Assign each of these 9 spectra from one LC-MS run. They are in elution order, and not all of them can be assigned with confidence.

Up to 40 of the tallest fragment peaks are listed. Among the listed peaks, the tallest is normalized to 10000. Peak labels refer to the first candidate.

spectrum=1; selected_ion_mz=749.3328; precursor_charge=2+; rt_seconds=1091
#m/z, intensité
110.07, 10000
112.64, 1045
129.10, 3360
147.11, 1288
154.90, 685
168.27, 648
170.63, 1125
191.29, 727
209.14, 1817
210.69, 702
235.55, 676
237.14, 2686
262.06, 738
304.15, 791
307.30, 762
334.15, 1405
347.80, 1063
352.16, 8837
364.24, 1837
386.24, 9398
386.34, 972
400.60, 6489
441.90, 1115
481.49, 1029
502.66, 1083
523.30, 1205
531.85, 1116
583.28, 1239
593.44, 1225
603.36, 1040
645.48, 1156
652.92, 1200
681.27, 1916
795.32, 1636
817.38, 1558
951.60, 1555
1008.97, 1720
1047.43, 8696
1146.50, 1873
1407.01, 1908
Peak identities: 147.11 [y(1) +K], 817.38 [y(7)], 1047.43 [y(9) +DD], 1146.50 [y(10) +V], 352.16 [b(3) +DVH], 681.27 [b(6) +VDD], 795.32 [b(7) +N], 129.10 [y(1)-H2O], 334.15 [b(3)-H2O], 209.14 [int. VH-CO], 237.14 [int. VH], 110.07 [imm H]
Possible sequences: {"DVHVDDNANDQQK": "90%"}
PTMs: none | Formula: C59H92N20O26 | Mass error: +1.3 ppm | From protein: RRM domain-containing protein (A0A5K4EZF5) | Order taken from the database: D1-H3, A8-Q12

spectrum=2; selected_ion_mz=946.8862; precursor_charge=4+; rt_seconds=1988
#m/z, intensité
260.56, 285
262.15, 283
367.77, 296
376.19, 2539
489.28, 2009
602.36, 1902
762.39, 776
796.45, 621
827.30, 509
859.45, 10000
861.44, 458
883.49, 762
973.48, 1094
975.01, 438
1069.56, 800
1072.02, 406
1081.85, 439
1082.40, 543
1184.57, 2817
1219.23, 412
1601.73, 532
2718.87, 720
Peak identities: 262.15 [y(2) +SR], 376.19 [y(3) +N], 489.28 [y(4) +I], 602.36 [y(5) +L], 762.39 [y(6) +C[Carbamidomethyl]], 859.45 [y(7) +P], 973.48 [y(8) +N]
Possible sequences: {"TKLNDADSHDDQNC[Carbamidomethyl]NYSNNNC[Carbamidomethyl]SDENPC[Carbamidomethyl]LINSR": "60%"}

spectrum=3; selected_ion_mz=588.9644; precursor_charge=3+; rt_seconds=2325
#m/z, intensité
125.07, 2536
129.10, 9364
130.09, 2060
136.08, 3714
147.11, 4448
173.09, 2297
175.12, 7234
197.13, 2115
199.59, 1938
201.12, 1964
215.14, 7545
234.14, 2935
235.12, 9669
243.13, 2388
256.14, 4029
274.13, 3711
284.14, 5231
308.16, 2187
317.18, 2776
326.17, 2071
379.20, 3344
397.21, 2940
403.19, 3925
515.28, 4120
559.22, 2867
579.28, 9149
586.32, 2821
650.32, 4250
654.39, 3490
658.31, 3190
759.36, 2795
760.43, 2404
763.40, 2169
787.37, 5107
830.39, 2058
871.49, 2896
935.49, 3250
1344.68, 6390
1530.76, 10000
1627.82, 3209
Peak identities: 175.12 [y(1) +R], 1344.68 [y(11)], 1530.76 [y(12) +W], 1627.82 [y(13) +P], 235.12 [b(2) +HP], 787.37 [y(6)-NH3], 403.19 [b(3)-H2O], 759.36 [b(6)-H2O], 830.39 [b(7)-H2O]
Possible sequences: {"HPWLNEAITDEQRR": "90%"}
PTMs: none | Formula: C76H117N25O24 | Mass error: +0.6 ppm | Order taken from the database: L4-R13

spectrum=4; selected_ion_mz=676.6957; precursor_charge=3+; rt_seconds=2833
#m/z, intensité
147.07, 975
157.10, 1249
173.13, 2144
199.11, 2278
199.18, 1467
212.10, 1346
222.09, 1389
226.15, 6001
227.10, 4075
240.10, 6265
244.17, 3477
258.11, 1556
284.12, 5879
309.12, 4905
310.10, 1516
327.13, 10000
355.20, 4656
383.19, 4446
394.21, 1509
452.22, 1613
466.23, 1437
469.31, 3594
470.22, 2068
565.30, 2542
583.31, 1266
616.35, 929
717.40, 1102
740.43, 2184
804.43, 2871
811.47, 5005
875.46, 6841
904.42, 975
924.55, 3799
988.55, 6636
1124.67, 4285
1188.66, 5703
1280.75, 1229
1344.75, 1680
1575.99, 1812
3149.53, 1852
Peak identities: 244.17 [y(2) +PK], 469.31 [y(4) +PK], 616.35 [y(5) +M[Oxidation]], 717.40 [y(6) +T], 804.43 [y(7) +S], 875.46 [y(8) +A], 988.55 [y(9) +I], 1188.66 [y(11) +SI], 1344.75 [y(13) +GV], 258.11 [b(2) +EQ], 226.15 [y(2)-H2O], 740.43 [y(7)-CH4SO], 394.21 [y(7)-NH3 2+], 811.47 [y(8)-CH4SO], 924.55 [y(9)-CH4SO], 1124.67 [y(11)-CH4SO], 1280.75 [y(13)-CH4SO], 240.10 [b(2)-H2O], 327.13 [b(3)-H2O], 157.10 [int. GV], 199.11 [int. PE-CO], 227.10 [int. PE], 284.12 [int. PEG], 383.19 [int. PEGV], 470.22 [int. PEGVS], 583.31 [int. PEGVSI]
Possible sequences: {"EQSLPEGVSIIASTM[Oxidation]PKPK": "99%"}
PTMs: oxidation on M15 | Formula: C88H150N22O30S | Mass error: +2.2 ppm | From protein: Antigen Sm21.7 (SM21.7, P32070) | Order taken from the database: E1-Q2, S3-E6, G7-V8, S9-I10, P16-K17, P18-K19

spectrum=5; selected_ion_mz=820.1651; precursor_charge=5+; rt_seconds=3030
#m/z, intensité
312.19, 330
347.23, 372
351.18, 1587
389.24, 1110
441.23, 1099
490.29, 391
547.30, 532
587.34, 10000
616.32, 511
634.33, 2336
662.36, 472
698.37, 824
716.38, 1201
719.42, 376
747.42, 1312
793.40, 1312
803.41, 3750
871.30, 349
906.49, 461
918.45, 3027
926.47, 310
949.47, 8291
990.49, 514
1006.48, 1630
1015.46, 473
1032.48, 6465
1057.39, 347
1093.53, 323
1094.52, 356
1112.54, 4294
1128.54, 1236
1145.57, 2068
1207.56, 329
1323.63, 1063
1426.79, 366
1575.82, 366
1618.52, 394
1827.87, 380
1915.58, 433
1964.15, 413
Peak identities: 389.24 [y(3) +IEK], 490.29 [y(4) +T], 587.34 [y(5) +P], 716.38 [y(6) +E], 803.41 [y(7) +S], 918.45 [y(8) +D], 1032.48 [y(9) +N], 1145.57 [y(10) +L], 547.30 [b(4)], 634.33 [b(5) +S], 747.42 [b(6) +I], 949.47 [b(8) +SD], 1112.54 [b(9) +Y], 1323.63 [b(11) +PN], 698.37 [y(6)-H2O], 1015.46 [y(9)-NH3], 1128.54 [y(10)-NH3], 616.32 [b(5)-H2O], 1094.52 [b(9)-H2O], 719.42 [a(6)], 312.19 [int. PTI], 441.23 [int. EPTI]
Possible sequences: {"RNLYSISDYPNHEDDADDDDDKNMILNDSEPTIEK": "90%"}
PTMs: none | Formula: C170H258N46O70S | Mass error: +3.1 ppm | From protein: Myb domain-containing protein (A0A3Q0KHA3) | Order taken from the database: R1-Y4, S7-D8, P10-N11, H12-I25, I33-K35

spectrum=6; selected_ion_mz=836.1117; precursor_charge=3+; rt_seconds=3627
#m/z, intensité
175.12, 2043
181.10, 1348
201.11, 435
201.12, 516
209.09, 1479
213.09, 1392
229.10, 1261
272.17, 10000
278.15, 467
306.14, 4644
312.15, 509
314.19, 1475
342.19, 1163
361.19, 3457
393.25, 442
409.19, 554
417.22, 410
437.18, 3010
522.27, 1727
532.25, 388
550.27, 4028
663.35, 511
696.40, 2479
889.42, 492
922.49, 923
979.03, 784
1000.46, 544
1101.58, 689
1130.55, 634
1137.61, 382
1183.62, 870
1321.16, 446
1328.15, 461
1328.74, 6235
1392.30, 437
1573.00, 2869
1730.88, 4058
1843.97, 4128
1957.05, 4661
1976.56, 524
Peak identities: 175.12 [y(1) +R], 1328.74 [y(11)], 1730.88 [y(15)], 1843.97 [y(16) +L], 922.49 [y(16) 2+], 1957.05 [y(17) +I], 979.03 [y(17) 2+], 209.09 [b(2) +[Gln->pyro-Glu]-QP], 306.14 [b(3) +P], 437.18 [b(4) +M], 550.27 [b(5) +I], 663.35 [b(6) +I], 1183.62 [y(10)-NH3], 181.10 [a(2)], 278.15 [a(3)], 409.19 [a(4)], 522.27 [a(5)], 201.11 [int. PM-CO], 229.10 [int. PM], 342.19 [int. PMI]
Possible sequences: {"[Gln->pyro-Glu]-QPPMIILGETDKPIYRPGENVR": "90%"}
PTMs: cyclisation to pyroglutamate on the N-terminus | Formula: C112H180N30O33S | Mass error: +3.3 ppm | From protein: Putative macroglobulin/complement (A0A3Q0KJ08) | Order taken from the database: Q1-P2, G8-D11, K12-V21

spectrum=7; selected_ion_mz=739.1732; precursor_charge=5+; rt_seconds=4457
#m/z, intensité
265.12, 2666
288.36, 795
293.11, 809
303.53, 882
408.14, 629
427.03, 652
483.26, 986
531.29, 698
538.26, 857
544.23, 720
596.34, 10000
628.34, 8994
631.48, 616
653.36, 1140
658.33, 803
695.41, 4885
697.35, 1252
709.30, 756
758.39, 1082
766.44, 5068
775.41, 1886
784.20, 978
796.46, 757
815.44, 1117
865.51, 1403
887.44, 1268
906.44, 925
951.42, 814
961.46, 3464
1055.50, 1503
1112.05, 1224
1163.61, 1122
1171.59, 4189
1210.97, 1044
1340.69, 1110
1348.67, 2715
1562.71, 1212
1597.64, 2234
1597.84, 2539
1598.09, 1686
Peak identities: 758.39 [y(6)], 887.44 [y(7) +E], 1348.67 [y(10) +WFK], 653.36 [b(7)], 766.44 [b(8) +L], 865.51 [b(9) +V]
Possible sequences: {"GIPKGEALVTYEDPSC[Carbamidomethyl]VQSAIQWFKEHEFLGR": "60%"}

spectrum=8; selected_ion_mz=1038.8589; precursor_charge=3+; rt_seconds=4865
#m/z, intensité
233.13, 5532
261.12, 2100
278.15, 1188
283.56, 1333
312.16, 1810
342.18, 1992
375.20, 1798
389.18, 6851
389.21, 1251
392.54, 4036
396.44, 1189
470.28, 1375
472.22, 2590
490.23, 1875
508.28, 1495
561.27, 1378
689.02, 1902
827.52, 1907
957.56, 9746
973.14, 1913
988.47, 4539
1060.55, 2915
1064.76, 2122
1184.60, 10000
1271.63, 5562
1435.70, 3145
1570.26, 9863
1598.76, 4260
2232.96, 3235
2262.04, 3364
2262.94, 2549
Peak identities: 508.28 [y(4)], 988.47 [y(8)], 1184.60 [y(10) +PV], 1271.63 [y(11) +S], 342.18 [b(3) +MPL], 470.28 [b(4) +K], 957.56 [b(8)], 375.20 [int. INF], 389.18 [int. PYQ], 490.23 [int. PYQT], 561.27 [int. PYQTA]
Possible sequences: {"MPLKINFLPYQTAYYSPVFMTTDFVK": "90%"}
PTMs: none | Formula: C150H220N30O38S2 | Mass error: -3.1 ppm | From protein: E1 ubiquitin-activating enzyme (A0A3Q0KRK3) | Order taken from the database: M1-L3, I5-L8, P9-Y15, P17-V18, F19-T22, D23-K26

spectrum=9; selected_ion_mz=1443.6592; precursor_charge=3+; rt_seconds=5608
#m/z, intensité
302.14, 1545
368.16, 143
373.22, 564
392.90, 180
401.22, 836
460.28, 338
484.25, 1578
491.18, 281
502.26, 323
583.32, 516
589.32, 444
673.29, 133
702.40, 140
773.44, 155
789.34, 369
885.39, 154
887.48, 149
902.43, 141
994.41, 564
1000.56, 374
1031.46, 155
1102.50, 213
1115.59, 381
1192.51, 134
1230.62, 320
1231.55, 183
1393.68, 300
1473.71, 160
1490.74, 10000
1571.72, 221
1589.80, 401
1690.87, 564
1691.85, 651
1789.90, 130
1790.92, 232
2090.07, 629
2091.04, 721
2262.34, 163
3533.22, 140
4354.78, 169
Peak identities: 460.28 [y(4)], 589.32 [y(5) +E], 702.40 [y(6) +L], 773.44 [y(7) +A], 887.48 [y(8) +N], 1000.56 [y(9) +L], 1115.59 [y(10) +D], 1230.62 [y(11) +D], 1393.68 [y(12) +Y], 1490.74 [y(13) +P], 1589.80 [y(14) +V], 1690.87 [y(15) +T], 1789.90 [y(16) +V], 2091.04 [y(19) +PGF], 994.41 [b(10)], 1192.51 [b(12) +PT], 1473.71 [y(13)-NH3], 673.29 [b(7)-H2O], 401.22 [int. PGFV], 491.18 [int. PYDD], 502.26 [int. PGFVT], 1790.92 [y(16) iso1]
Possible sequences: {"TLAAC[Carbamidomethyl]SSSTDPTC[Carbamidomethyl]YSGFGPFMPGFVTVPYDDLNALEAELK": "90%"}
PTMs: carbamidomethylation on C5 and carbamidomethylation on C13 | Formula: C192H286N44O64S3 | Mass error: -1.9 ppm | Order taken from the database: T1-D10, P11-T12, C13-M21, P22-F24, A37-K40

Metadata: Source organism: Schistosoma mansoni. The sample: material: esophageal fragment; time: adult, 45 days after mouse infection. Protease: trypsin.